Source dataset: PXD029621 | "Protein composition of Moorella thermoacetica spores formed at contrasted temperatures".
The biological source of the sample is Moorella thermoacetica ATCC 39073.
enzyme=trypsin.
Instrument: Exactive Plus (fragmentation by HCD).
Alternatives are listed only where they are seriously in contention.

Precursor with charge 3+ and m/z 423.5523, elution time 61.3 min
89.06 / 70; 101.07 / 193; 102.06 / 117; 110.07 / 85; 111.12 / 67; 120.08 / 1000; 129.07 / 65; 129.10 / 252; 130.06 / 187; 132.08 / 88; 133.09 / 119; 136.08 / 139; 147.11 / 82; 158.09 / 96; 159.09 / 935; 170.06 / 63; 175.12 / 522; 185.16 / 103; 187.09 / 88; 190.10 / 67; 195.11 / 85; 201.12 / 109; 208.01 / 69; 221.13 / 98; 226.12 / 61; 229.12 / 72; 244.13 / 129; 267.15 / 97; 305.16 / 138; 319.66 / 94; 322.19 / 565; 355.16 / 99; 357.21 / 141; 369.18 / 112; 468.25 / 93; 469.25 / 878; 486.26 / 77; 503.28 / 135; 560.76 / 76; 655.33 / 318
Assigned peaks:
- 175.12: y_1 +R
- 322.19: y_2 +F
- 469.25: y_3 +F
- 655.33: y_4 +W
- 244.13: b_2 +KD
- 357.21: b_3 +L
- 486.26: b_4 +E
- 158.09: y_1-NH3
- 305.16: y_2-NH3
- 319.66: y_4-NH3++
- 226.12: b_2-H2O
- 468.25: b_4-H2O
- 201.12: internal DL-CO
- 229.12: internal DL
- 101.07: imm(Q)
- 102.06: imm(E)
- 120.08: imm(F)
- 159.09: imm(W)
Putative peptide: KDLEQWFFR
Probability correct: 99%
Modified residues: none
Precursor error: +0.1 ppm
Share of listed intensity explained: 71%
Cleavages seen: 7 of 8
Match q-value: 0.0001
Precursor neutral mass: 1267.635 Da